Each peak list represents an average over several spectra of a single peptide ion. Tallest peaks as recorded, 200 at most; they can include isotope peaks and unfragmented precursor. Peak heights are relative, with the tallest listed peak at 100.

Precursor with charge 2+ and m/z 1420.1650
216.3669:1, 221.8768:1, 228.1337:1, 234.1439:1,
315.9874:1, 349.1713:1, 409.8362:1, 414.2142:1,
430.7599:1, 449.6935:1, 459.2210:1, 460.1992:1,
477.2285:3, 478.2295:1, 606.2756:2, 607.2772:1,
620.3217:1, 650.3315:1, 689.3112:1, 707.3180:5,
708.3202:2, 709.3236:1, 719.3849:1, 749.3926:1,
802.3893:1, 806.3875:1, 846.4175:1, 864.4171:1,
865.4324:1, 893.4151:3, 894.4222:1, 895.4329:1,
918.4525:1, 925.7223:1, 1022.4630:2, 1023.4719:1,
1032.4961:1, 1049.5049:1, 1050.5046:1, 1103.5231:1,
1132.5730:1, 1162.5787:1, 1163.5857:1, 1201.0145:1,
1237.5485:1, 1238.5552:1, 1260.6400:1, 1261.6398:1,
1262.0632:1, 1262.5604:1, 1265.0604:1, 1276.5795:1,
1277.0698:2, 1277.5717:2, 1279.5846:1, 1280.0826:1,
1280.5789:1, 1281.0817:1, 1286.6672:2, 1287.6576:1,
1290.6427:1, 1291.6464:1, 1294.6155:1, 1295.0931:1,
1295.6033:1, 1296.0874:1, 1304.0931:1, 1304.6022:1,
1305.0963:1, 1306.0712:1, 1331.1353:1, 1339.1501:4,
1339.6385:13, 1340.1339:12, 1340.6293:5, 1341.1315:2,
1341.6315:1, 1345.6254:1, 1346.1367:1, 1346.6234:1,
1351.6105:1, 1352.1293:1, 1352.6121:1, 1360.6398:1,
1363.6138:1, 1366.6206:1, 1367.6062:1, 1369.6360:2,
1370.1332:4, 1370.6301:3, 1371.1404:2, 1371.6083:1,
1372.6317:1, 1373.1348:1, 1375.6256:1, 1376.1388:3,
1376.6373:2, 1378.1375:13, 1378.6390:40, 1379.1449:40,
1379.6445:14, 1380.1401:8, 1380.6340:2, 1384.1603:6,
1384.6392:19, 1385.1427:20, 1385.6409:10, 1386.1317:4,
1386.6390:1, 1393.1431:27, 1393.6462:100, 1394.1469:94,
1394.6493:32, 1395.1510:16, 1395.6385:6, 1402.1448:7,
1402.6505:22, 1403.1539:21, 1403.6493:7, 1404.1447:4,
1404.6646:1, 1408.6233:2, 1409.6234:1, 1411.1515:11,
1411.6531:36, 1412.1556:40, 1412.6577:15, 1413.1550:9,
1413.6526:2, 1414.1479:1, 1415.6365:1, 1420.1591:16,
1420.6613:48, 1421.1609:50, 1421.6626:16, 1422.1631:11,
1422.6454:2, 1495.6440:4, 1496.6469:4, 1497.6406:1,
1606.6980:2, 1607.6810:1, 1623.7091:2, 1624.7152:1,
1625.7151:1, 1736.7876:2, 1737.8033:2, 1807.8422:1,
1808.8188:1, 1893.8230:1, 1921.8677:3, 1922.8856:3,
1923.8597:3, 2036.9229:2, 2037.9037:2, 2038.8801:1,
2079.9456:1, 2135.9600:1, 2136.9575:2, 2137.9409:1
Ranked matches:
- VQWK(+162.05)VDNALQSGNSQESVTEQDSK (very high, 99%)
Modified residues: a hexose on K4; Calculated monoisotopic mass: 2838.3155 Da; Share of listed intensity explained: 32%
Annotated peaks:
- b2, 228.1337
- y2, 234.1439
- y3, 349.1713
- b3, 414.2142
- y4-H2O, 459.2210
- y4-NH3, 460.1992
- y4, 477.2285
- y4 13C, 478.2295
- y5, 606.2756
- y5 13C, 607.2772
- y6-H2O, 689.3112
- y6, 707.3180
- y6 13C, 708.3202
- y6 13C2, 709.3236
- y7, 806.3875
- y8, 893.4151
- y8 13C, 894.4222
- y8 13C2, 895.4329
- b6, 918.4525
- y9, 1022.4630
- y9 13C, 1023.4719
- b7, 1032.4961
- b8, 1103.5231
- y11, 1237.5485
- y11 13C, 1238.5552
- y13, 1408.6233
- y13 13C, 1409.6234
- prec-H2O++, 1411.1515
- prec-NH3++, 1411.6531
- prec-NH3++ 13C, 1412.1556
- prec-NH3++ 13C2, 1412.6577
- prec-NH3++ 13C3, 1413.1550
- prec++, 1420.1591
- prec++ 13C, 1420.6613
- prec++ 13C2, 1421.1609
- prec++ 13C3, 1421.6626
- y14, 1495.6440
- y14 13C, 1496.6469
- y14 13C2, 1497.6406
- y15, 1623.7091
- y15 13C, 1624.7152
- y15 13C2, 1625.7151
- y16, 1736.7876
- y16 13C, 1737.8033
- y18, 1921.8677
- y18 13C, 1922.8856
- y18 13C2, 1923.8597
- y20, 2135.9600
- y20 13C, 2136.9575
- y20 13C2, 2137.9409

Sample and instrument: Fragmentation by HCD.